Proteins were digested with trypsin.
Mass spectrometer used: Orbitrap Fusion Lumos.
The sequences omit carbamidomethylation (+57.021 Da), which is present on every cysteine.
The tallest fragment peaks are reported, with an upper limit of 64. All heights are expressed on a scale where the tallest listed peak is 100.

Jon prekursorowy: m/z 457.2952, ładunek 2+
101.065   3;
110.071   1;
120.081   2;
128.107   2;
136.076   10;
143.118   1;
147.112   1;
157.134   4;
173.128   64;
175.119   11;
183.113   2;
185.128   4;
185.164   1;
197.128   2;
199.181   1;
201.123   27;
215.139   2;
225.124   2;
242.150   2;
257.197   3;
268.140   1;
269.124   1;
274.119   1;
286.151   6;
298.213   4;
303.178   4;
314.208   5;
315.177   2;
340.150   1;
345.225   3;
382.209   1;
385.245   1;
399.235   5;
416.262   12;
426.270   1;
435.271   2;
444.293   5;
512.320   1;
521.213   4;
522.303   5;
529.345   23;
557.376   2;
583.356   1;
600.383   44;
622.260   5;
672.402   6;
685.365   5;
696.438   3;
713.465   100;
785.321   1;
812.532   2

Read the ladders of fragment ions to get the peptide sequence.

Neutral precursor mass: 912.576 Da, from m/z 457.2952 at charge 2+.

y-ion ladder, read starting at the C-terminus, from H2O plus a proton (19.018):
y1 175.119: +156.101 = R
y2 303.178: +128.059 = Q
y3 416.262: +113.084 = L/I
y4 529.345: +113.083 = L/I
y5 600.383: +71.038 = A
y6 713.465: +113.082 = L/I
y7 812.532: +99.067 = V
Mass difference, last y ion to MH+: 101.05 = T

Here is the b series, read from the N-terminus and starting from a proton (1.007):
b2 201.123: +200.116 = maybe L/I + S, or T + V; order not shown
b3 314.208: +113.085 = L/I
b4 385.245: +71.037 = A

TVLAILQR matches; calculated mass 912.576 Da. The ladders do not distinguish L from I.

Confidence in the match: firm
Labelled peaks:
| m/z | ion |
|---|---|
| 157.13 | int(LA-CO) |
| 173.13 | a2+ |
| 175.12 | y1+ |
| 183.11 | b2-H2O+ |
| 185.13 | int(LA) |
| 201.12 | b2+ |
| 242.15 | int(LQ) |
| 286.15 | y2-NH3+ |
| 298.21 | int(LAI) |
| 303.18 | y2+ |
| 314.21 | b3+ |
| 385.25 | b4+ |
| 399.24 | y3-NH3+ |
| 416.26 | y3+ |
| 426.27 | int(AILQ) |
| 512.32 | y4-NH3+ |
| 529.35 | y4+ |
| 583.36 | y5-NH3+ |
| 600.38 | y5+ |
| 696.44 | y6-NH3+ |
| 713.47 | y6+ |
| 812.53 | y7+ |